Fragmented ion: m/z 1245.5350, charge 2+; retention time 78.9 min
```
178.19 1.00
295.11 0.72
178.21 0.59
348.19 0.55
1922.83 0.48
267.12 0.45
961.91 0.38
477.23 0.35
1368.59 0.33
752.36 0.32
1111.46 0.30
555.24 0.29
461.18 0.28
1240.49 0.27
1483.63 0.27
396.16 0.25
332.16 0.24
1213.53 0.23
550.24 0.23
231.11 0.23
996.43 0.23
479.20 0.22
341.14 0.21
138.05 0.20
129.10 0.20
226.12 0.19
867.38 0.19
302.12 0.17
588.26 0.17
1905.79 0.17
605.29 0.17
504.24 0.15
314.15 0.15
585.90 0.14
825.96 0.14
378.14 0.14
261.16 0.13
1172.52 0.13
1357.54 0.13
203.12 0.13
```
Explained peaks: 261.16 [y2 +NK]; 348.19 [y3 +S]; 477.23 [y4 +E]; 605.29 [y5 +Q]; 752.36 [y6 +F]; 867.38 [y7 +D]; 996.43 [y8 +E]; 1111.46 [y9 +D]; 1240.49 [y10 +E]; 1368.59 [y11 +K]; 1483.63 [y12 +D]; 1922.83 [y16]; 961.91 [y16^2]; 295.11 [b2 +M[Oxidation]F]; 396.16 [b3 +T]; 129.10 [y1-H2O]; 588.26 [y5-NH3]; 1905.79 [y16-NH3]; 231.11 [b2-CH4SO]; 378.14 [b3-H2O]; 479.20 [b4-H2O]; 504.24 [b5-CH4SO]; 550.24 [b5-H2O]; 267.12 [a2]; 1213.53 [precursor-CH4SO^2]; 341.14 [internal PDQ]
Best hit: M[Oxidation]FTTAPDQVDKEDEDFQESNK (prob. 99%)
Modified residues: oxidation on M1
Formula: C104H156N26O43S
Explained intensity: 66%
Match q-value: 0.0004
Taxon: Homo sapiens
Precursor neutral mass: 2489.055 Da

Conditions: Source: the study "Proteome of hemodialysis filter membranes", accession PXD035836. The sample under study is from Homo sapiens. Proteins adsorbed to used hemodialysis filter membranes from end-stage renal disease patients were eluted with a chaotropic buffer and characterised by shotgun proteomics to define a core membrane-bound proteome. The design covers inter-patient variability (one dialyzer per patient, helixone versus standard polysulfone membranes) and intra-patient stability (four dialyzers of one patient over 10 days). Experimental condition: material: hemodialysis membrane eluate; clinical group: end stage renal disease; treatment: hemodialysis; extract: chaotropic buffer elution; method: Orbitrap Fusion Lumos. Enzyme used for proteolysis: trypsin. MS2 fragmentation method: HCD.